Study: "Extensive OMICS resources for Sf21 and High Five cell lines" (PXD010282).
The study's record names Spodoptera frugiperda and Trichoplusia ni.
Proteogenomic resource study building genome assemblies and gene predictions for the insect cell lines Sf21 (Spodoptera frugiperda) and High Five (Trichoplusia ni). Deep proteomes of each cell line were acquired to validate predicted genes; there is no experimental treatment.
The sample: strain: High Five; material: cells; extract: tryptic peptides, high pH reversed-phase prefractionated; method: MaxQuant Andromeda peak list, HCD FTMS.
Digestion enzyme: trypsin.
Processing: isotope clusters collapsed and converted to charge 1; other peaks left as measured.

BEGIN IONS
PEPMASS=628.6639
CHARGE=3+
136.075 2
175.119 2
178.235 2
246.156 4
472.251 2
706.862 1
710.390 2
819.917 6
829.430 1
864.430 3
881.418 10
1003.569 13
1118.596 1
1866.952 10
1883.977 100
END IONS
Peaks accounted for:
m/z 136.075: imm. Y
m/z 175.119: y(1)
m/z 246.156: y(2)
m/z 472.251: y(4)
m/z 706.862: b(11)^2+
m/z 710.390: y(6)-NH3
m/z 819.917: b(13)^2+
m/z 864.430: y(14)^2+
m/z 881.418: b(7)
m/z 1003.569: y(8)
m/z 1118.596: y(9)
m/z 1883.977: prec
Peptide call: RAFYVEDLYVRPEAR
How sure: strong, 90%
Mods: none
Elemental formula: C86H130N24O24
Calculated monoisotopic mass: 1882.9690 Da
Precursor error: +0.5 ppm
Intensity explained: 92%
Precursor neutral mass: 1882.970 Da